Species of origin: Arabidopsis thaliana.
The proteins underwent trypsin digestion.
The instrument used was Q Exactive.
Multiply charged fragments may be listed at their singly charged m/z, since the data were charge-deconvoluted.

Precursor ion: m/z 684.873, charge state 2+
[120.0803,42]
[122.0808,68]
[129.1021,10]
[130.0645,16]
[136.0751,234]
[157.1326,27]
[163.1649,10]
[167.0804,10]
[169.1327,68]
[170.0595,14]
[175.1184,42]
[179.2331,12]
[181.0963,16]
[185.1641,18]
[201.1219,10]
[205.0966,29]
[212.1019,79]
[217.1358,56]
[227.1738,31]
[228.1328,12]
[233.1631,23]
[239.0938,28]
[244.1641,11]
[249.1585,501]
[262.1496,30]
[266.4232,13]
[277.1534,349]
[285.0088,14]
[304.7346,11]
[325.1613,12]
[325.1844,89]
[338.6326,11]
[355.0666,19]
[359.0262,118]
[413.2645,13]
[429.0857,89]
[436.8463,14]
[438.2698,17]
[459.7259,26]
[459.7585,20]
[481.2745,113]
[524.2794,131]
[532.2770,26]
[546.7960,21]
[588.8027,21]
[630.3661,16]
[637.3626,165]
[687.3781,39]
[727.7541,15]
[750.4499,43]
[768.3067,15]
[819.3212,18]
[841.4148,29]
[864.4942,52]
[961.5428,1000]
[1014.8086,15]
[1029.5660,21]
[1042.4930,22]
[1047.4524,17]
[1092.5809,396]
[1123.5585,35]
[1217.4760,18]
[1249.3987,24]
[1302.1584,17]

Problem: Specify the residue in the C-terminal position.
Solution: R (arginine).

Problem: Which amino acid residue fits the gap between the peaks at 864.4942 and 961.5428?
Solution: A gap of 97.0486 fits proline (P), residue mass 97.0528.

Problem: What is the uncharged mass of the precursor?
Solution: 1367.731 Da. Working: subtract the proton mass 1.00728 from the m/z, then multiply by 2.

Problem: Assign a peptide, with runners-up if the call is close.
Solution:
1. YIMPNLIYVSR (firm, 99%)

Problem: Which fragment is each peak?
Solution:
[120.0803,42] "unknown"
[122.0808,68] "unknown"
[129.1021,10] "unknown"
[130.0645,16] "unknown"
[136.0751,234] "imm. Y"
[157.1326,27] "unknown"
[163.1649,10] "unknown"
[167.0804,10] "unknown"
[169.1327,68] "unknown"
[170.0595,14] "unknown"
[175.1184,42] "y1"
[179.2331,12] "unknown"
[181.0963,16] "unknown"
[185.1641,18] "unknown"
[201.1219,10] "unknown"
[205.0966,29] "unknown"
[212.1019,79] "int. PN"
[217.1358,56] "unknown"
[227.1738,31] "int. LI"
[228.1328,12] "int. NL"
[233.1631,23] "unknown"
[239.0938,28] "unknown"
[244.1641,11] "unknown"
[249.1585,501] "a2"
[262.1496,30] "y2"
[266.4232,13] "unknown"
[277.1534,349] "b2"
[285.0088,14] "unknown"
[304.7346,11] "unknown"
[325.1613,12] "unknown"
[325.1844,89] "int. PNL"
[338.6326,11] "unknown"
[355.0666,19] "unknown"
[359.0262,118] "unknown"
[413.2645,13] "unknown"
[429.0857,89] "unknown"
[436.8463,14] "unknown"
[438.2698,17] "int. PNLI"
[459.7259,26] "unknown"
[459.7585,20] "unknown"
[481.2745,113] "y8 2+"
[524.2794,131] "y4"
[532.2770,26] "unknown"
[546.7960,21] "y9 2+"
[588.8027,21] "unknown"
[630.3661,16] "unknown"
[637.3626,165] "y5"
[687.3781,39] "unknown"
[727.7541,15] "unknown"
[750.4499,43] "y6"
[768.3067,15] "unknown"
[819.3212,18] "unknown"
[841.4148,29] "unknown"
[864.4942,52] "y7"
[961.5428,1000] "y8"
[1014.8086,15] "unknown"
[1029.5660,21] "unknown"
[1042.4930,22] "unknown"
[1047.4524,17] "unknown"
[1092.5809,396] "y9"
[1123.5585,35] "unknown"
[1217.4760,18] "unknown"
[1249.3987,24] "unknown"
[1302.1584,17] "unknown"